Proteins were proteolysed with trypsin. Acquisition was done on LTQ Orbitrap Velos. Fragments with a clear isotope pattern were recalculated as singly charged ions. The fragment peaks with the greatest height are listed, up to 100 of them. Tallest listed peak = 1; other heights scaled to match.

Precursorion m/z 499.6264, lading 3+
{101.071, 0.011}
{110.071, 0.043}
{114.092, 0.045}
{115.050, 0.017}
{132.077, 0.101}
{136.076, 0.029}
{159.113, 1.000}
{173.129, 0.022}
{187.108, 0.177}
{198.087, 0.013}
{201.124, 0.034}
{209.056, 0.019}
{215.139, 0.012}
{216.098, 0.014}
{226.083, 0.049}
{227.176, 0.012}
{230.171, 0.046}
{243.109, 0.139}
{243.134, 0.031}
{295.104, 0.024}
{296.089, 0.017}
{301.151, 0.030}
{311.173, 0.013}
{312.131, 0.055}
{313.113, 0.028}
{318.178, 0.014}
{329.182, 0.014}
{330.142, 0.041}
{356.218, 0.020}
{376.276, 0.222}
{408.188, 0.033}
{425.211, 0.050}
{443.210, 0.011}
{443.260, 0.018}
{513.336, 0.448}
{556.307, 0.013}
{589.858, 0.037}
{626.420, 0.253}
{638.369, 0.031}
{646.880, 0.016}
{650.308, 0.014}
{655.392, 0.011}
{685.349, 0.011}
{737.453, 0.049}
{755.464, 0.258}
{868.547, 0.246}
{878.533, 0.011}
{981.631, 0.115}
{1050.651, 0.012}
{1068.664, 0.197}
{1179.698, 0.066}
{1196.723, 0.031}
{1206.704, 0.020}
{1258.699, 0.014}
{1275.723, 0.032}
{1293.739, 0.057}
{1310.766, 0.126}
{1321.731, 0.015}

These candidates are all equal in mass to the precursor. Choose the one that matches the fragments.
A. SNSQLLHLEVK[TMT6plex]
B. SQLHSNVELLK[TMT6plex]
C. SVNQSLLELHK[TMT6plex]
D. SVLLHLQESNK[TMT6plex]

Candidate C.

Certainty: 99%
Annotated peaks: [(376.276, "y1"), (513.336, "y2"), (626.420, "y3"), (755.464, "y4"), (868.547, "y5"), (981.631, "y6"), (1068.664, "y7"), (1196.723, "y8"), (1310.766, "y9"), (187.108, "b2"), (301.151, "b3"), (737.453, "y4-H2O"), (1050.651, "y7-H2O"), (1179.698, "y8-NH3"), (589.858, "y8-H2O^2"), (1293.739, "y9-NH3"), (646.880, "y9-H2O^2"), (159.113, "a2"), (173.129, "internal SL-CO"), (198.087, "internal QS-H2O"), (201.124, "internal SL"), (215.139, "internal LE-CO"), (216.098, "internal QS"), (227.176, "internal LL"), (243.109, "internal NQ"), (243.134, "internal LE"), (311.173, "internal QSL-H2O"), (312.131, "internal NQS-H2O"), (329.182, "internal QSL"), (330.142, "internal NQS"), (356.218, "internal LLE"), (101.071, "imm Q"), (110.071, "imm H"), (230.171, "intact tag")]